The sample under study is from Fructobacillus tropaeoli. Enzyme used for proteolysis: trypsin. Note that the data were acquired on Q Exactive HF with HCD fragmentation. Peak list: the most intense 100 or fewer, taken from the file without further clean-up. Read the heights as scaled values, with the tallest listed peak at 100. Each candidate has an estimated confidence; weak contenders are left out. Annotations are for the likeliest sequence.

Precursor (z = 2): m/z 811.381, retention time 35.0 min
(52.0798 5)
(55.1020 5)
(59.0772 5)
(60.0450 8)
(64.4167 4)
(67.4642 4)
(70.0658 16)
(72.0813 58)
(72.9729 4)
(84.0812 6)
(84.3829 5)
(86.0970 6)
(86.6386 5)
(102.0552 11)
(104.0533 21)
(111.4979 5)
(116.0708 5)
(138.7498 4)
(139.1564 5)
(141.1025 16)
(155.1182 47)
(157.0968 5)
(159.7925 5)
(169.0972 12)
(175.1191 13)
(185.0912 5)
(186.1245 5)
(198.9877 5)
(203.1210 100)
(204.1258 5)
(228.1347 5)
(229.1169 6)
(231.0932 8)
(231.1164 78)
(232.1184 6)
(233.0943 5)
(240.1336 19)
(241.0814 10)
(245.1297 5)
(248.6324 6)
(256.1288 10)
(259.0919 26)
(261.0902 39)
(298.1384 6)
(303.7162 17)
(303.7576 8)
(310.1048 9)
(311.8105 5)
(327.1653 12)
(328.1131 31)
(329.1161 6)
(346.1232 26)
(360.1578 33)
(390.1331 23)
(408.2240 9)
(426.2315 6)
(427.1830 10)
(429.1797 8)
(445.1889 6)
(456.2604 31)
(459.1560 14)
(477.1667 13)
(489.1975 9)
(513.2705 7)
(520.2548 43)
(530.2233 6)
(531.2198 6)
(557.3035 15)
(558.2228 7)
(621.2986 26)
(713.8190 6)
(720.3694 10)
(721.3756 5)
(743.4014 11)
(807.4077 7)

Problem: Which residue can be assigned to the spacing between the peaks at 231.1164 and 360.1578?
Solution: Difference 129.0414, in line with glutamate (E) (residue mass 129.0426).

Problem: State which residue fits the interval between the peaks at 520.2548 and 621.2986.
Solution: Taking the difference yields 101.0438, in agreement with threonine (T), residue mass 101.0477.

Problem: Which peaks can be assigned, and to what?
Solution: [(175.1191, "y1 +R"), (520.2548, "y4 +PTM(+15.99)"), (621.2986, "y5 +T"), (720.3694, "y6 +V"), (807.4077, "y7 +S"), (231.1164, "b2 +VM"), (360.1578, "b3 +E"), (489.1975, "b4 +E"), (557.3035, "y5-CH4SO"), (743.4014, "y7-CH4SO"), (558.2228, "b5-H2O"), (203.1210, "a2"), (141.1025, "internal-PA-CO"), (157.0968, "internal-SP-CO"), (169.0972, "internal-PA"), (185.0912, "internal-SP"), (233.0943, "internal-ME-CO"), (240.1336, "internal-PAA"), (241.0814, "internal-EE-H2O"), (256.1288, "internal-SPA"), (259.0919, "internal-EE"), (261.0902, "internal-ME"), (327.1653, "internal-SPAA"), (328.1131, "internal-EES-H2O"), (346.1232, "internal-EES"), (390.1331, "internal-MEE"), (426.2315, "internal-PAASV"), (477.1667, "internal-MEES"), (60.0450, "imm(S)"), (70.0658, "imm(P)"), (72.0813, "imm(V)"), (102.0552, "imm(E)"), (104.0533, "imm(M)"), (204.1258, "a2 isotope"), (232.1184, "b2 isotope"), (329.1161, "internal-EES-H2O isotope"), (721.3756, "y6 isotope")]

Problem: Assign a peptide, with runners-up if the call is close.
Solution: VMEESPAASVTPTM(+15.99)R (99%)

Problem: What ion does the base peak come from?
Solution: The ion a2 gives the peak at m/z 203.1210; it corresponds to the first 2 residues (VM), charge 1+, minus CO.

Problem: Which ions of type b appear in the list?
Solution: b2, b3 and b4.

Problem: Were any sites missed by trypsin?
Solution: No, none.

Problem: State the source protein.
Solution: biotin carboxylase (FTRO_0041150, A0A3F3H192), residues 238 to 252; the same sequence is also encoded elsewhere (other genes: 1).